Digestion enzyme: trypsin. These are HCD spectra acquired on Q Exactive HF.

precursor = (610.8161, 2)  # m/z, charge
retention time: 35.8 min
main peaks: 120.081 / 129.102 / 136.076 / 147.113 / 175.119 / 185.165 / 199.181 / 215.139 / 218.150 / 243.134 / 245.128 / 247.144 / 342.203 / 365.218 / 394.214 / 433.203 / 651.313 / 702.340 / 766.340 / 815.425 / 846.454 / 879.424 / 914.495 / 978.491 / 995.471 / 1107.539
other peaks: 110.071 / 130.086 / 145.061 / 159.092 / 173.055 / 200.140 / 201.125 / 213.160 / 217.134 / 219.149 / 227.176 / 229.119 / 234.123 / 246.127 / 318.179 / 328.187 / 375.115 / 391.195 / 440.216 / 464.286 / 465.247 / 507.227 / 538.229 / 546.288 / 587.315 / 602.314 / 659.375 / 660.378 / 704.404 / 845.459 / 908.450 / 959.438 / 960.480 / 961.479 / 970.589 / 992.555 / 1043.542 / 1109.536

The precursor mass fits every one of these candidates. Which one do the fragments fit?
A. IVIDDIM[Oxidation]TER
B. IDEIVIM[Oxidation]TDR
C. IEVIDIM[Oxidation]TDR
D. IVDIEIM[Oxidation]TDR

Option C. Matching the b and y ions to the spectrum gives 3 for A, 6 for B, 11 for C and 7 for D.

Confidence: 99%
Interpreted peaks:
y1	175.119
VI-28 internal	185.165
EV-28 internal	201.125
VI internal	213.160
a2	215.139
EV internal	229.119
b2	243.134
VID internal	328.187
b3	342.203
y3	391.195
y7^2	440.216
y4	538.229
y5-64	587.315
y5	651.313
y6-64	702.340
y6	766.340
y7-64	815.425
y7	879.424
y8-64	914.495
y8-18	960.480
y8	978.491
y9-64	1043.542
y9	1107.539